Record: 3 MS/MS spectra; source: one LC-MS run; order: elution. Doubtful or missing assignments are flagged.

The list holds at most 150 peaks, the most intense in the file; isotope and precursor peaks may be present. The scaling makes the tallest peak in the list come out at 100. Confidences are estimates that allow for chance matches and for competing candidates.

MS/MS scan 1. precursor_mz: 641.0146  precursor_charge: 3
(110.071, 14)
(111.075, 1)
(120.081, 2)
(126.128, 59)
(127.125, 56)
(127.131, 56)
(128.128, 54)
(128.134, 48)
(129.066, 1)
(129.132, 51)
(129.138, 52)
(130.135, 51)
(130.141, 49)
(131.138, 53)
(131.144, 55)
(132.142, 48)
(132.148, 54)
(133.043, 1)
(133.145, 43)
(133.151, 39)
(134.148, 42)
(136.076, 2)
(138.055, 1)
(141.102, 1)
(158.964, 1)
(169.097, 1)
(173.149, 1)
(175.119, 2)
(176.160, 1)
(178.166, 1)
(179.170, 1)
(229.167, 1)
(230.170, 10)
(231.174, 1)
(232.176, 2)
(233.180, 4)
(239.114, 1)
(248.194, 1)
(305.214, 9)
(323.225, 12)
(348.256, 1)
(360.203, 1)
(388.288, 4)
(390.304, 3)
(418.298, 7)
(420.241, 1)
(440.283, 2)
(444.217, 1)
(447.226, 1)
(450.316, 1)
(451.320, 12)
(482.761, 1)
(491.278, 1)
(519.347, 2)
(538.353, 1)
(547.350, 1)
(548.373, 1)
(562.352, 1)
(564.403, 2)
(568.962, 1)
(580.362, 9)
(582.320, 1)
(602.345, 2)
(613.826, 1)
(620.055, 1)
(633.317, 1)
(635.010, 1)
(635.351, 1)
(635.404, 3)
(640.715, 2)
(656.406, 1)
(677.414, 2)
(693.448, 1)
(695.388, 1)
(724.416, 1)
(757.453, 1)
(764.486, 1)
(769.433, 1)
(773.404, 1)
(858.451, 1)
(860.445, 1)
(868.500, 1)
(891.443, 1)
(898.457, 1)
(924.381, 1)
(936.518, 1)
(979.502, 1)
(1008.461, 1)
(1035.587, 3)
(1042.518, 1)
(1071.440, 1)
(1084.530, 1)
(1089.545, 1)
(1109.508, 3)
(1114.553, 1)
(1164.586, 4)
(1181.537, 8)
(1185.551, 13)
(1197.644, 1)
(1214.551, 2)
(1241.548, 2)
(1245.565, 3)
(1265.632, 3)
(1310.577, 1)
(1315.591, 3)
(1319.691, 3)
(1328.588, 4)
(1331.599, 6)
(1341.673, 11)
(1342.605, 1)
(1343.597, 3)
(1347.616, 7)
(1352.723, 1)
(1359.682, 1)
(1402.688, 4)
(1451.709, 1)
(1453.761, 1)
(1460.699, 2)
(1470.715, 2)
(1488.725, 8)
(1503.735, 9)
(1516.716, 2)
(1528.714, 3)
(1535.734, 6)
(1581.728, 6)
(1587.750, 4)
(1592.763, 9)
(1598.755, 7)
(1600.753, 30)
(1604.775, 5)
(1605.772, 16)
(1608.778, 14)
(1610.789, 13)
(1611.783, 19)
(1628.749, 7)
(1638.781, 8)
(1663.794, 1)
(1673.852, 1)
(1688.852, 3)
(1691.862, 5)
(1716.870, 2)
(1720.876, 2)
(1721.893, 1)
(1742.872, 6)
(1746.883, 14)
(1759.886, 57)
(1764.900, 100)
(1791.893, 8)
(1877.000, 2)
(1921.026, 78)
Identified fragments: no ion series assigned
Peptide: no peptide assigned

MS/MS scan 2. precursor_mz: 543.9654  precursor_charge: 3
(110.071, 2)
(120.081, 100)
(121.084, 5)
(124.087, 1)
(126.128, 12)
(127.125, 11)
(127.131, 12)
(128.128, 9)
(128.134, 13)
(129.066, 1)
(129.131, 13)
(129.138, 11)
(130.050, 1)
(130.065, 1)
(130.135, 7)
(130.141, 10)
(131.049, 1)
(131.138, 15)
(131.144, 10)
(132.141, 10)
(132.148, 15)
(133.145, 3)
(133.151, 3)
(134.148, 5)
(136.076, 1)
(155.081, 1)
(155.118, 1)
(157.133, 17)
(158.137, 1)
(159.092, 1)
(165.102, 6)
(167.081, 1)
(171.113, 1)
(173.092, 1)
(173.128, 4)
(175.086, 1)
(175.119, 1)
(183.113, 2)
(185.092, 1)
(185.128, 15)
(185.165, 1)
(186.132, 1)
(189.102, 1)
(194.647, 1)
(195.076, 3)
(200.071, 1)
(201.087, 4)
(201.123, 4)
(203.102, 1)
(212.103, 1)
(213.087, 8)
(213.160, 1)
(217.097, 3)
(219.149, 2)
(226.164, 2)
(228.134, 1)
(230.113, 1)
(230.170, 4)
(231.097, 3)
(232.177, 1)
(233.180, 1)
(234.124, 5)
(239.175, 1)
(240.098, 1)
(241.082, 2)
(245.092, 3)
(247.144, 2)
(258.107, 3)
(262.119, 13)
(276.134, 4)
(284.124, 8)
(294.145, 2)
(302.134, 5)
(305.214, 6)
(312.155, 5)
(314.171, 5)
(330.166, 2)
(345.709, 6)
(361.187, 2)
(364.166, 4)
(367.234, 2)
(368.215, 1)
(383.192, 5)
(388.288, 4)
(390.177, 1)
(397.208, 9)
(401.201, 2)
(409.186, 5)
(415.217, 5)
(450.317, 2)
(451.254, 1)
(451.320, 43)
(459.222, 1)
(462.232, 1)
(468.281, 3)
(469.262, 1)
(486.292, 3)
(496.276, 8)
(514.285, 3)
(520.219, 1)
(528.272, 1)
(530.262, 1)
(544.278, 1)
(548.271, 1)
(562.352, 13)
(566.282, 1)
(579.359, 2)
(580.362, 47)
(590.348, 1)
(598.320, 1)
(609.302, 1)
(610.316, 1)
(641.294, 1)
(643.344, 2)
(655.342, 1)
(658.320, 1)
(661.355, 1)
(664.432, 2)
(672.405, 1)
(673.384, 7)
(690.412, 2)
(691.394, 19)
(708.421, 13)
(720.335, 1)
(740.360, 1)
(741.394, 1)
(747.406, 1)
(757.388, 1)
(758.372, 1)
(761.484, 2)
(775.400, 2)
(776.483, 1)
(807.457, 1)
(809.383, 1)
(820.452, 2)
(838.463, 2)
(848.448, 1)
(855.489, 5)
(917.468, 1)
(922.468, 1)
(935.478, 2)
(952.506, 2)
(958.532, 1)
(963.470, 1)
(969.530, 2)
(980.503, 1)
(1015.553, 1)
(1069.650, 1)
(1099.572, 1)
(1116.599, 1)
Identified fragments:
451.320 y1 +K(tmtpro)
226.164 y1²⁺
580.362 y2 +E
708.421 y3 +Q
855.489 y4 +F
969.530 y5 +N
1116.599 y6 +F
185.128 b2 +LA
314.171 b3 +E
415.217 b4 +T
514.285 b5 +V
661.355 b6 +F
775.400 b7 +N
922.468 b8 +F
562.352 y2-H2O
690.412 y3-H2O
691.394 y3-NH3
345.709 y3-H2O²⁺
838.463 y4-NH3
952.506 y5-NH3
1099.572 y6-NH3
397.208 b4-H2O
496.276 b5-H2O
643.344 b6-H2O
757.388 b7-H2O
758.372 b7-NH3
157.133 a2
486.292 a5
747.406 a7
173.092 internal AE-CO
173.128 internal TV-CO
183.113 internal TV-H2O
201.087 internal AE
201.123 internal TV
203.102 internal ET-CO
213.087 internal ET-H2O
219.149 internal VF-CO
230.113 internal QE-CO
231.097 internal ET
234.124 internal FN-CO
240.098 internal QE-H2O
247.144 internal VF
258.107 internal QE
262.119 internal FN
276.134 internal FQ
284.124 internal AET-H2O
302.134 internal AET
312.155 internal ETV-H2O
330.166 internal ETV
361.187 internal VFN
390.177 internal NFQ
401.201 internal AETV
409.186 internal FNF
462.232 internal TVFN
120.081 immonium F
305.214 whole tag
126.128 reporter
127.125 reporter
127.131 reporter
128.128 reporter
128.134 reporter
129.131 reporter
129.138 reporter
130.135 reporter
130.141 reporter
131.138 reporter
131.144 reporter
132.141 reporter
132.148 reporter
133.145 reporter
133.151 reporter
134.148 reporter
121.084 immonium F 13C
158.137 a2 13C
186.132 b2 13C
Peptide: LAETVFNFQEK(tmtpro)
Confidence: 0.99
Modified residues: a TMTpro tag on K11; Error: +0.6 ppm; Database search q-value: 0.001

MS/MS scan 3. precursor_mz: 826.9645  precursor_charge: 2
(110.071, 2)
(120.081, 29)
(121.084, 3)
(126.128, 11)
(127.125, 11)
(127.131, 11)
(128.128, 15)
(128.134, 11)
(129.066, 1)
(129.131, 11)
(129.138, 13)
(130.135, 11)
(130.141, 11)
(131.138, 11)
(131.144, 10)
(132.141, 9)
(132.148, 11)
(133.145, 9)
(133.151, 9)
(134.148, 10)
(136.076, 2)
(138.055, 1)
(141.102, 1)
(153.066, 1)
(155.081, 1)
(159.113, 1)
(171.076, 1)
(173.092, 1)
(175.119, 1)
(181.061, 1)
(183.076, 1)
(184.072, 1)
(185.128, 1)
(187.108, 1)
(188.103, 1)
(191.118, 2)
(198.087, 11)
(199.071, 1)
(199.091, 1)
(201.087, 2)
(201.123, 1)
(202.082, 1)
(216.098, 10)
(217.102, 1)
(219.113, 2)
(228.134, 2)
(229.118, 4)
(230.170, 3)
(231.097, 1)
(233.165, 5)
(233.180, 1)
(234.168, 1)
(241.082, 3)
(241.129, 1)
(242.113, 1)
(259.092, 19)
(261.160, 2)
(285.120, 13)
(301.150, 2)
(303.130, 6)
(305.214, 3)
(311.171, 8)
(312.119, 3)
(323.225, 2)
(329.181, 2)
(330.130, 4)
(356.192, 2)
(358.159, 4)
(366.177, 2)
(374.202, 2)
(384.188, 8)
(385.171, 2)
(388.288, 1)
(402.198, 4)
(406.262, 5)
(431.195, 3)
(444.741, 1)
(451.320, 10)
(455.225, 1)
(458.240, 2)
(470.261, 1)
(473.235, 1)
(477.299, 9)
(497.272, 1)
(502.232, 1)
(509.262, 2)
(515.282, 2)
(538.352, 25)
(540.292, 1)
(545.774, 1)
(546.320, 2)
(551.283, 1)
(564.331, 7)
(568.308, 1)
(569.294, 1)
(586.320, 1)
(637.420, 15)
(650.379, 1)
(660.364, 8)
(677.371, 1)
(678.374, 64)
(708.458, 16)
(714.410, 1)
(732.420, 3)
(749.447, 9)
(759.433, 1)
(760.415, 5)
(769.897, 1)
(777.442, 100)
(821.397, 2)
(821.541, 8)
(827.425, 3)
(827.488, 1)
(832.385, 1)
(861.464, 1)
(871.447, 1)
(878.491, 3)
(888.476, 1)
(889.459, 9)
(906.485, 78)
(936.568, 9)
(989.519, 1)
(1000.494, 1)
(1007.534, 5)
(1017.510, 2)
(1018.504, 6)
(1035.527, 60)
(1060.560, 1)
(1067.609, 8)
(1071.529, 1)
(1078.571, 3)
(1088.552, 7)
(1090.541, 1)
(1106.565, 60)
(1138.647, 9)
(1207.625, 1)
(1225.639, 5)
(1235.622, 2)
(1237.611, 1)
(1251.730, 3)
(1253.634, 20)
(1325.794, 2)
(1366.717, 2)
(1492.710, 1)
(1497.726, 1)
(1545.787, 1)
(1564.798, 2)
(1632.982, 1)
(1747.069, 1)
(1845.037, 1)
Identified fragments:
451.320 y1 +K(tmtpro)
538.352 y2 +S
637.420 y3 +V
708.458 y4 +A
821.541 y5 +L
936.568 y6 +D
1067.609 y7 +M
1138.647 y8 +A
1251.730 y9 +I
216.098 b2 +TN
303.130 b3 +S
402.198 b4 +V
515.282 b5 +I
586.320 b6 +A
832.385 b8 +MD
198.087 b2-H2O
199.071 b2-NH3
285.120 b3-H2O
384.188 b4-H2O
385.171 b4-NH3
497.272 b5-H2O
568.308 b6-H2O
569.294 b6-NH3
188.103 a2
374.202 a4
301.150 internal NSV
431.195 internal IAMD
305.214 whole tag
126.128 reporter
127.125 reporter
127.131 reporter
128.128 reporter
128.134 reporter
129.131 reporter
129.138 reporter
130.135 reporter
130.141 reporter
131.138 reporter
131.144 reporter
132.141 reporter
132.148 reporter
133.145 reporter
133.151 reporter
134.148 reporter
199.091 b2-H2O 13C
217.102 b2 13C
Peptide: TNSVIAMDLAVSK(tmtpro)
Confidence: 0.99
Modified residues: a TMTpro tag on K13; Error: +0.3 ppm; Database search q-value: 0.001

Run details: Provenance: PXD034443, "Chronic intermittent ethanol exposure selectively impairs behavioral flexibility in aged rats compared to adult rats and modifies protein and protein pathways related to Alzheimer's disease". The sample derives from Rattus norvegicus. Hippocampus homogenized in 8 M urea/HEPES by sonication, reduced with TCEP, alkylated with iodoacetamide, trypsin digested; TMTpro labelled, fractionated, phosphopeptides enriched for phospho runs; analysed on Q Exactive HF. Digestion of the proteins employed trypsin. Data were collected on Q Exactive HF.